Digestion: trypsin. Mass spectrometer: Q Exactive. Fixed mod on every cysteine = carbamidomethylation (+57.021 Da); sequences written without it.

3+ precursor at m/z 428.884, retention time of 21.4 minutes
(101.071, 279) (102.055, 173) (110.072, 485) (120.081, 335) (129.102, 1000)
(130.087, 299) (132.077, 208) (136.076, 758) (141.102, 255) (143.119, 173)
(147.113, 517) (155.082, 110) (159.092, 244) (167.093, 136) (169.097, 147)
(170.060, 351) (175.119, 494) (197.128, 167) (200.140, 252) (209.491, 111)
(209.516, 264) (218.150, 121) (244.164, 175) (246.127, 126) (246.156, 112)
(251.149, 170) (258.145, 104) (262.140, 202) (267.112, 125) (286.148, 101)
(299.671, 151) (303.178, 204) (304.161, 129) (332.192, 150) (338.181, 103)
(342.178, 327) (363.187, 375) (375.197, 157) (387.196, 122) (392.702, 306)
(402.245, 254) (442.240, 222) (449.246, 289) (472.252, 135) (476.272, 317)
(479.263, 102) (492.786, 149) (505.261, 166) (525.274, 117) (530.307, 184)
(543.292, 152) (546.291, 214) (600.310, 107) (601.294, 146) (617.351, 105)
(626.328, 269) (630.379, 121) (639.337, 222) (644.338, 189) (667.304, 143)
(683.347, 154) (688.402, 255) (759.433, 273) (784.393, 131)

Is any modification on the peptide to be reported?
The answer is no.

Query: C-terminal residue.
K (lysine).

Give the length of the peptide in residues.
11 residues in total.

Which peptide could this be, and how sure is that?
NCLLTHVDGQK
Estimated confidence: 99%
Also possible: none

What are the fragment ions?
147.113 (y1) | 332.192 (y3) | 546.291 (y5) | 683.347 (y6) | 342.178 (y6²⁺) | 784.393 (y7) | 392.702 (y7²⁺) | 449.246 (y8²⁺) | 129.102 (y1-H2O) | 130.087 (y1-NH3) | 258.145 (y2-NH3) | 338.181 (int. THV) | 101.071 (imm. Q) | 110.072 (imm. H)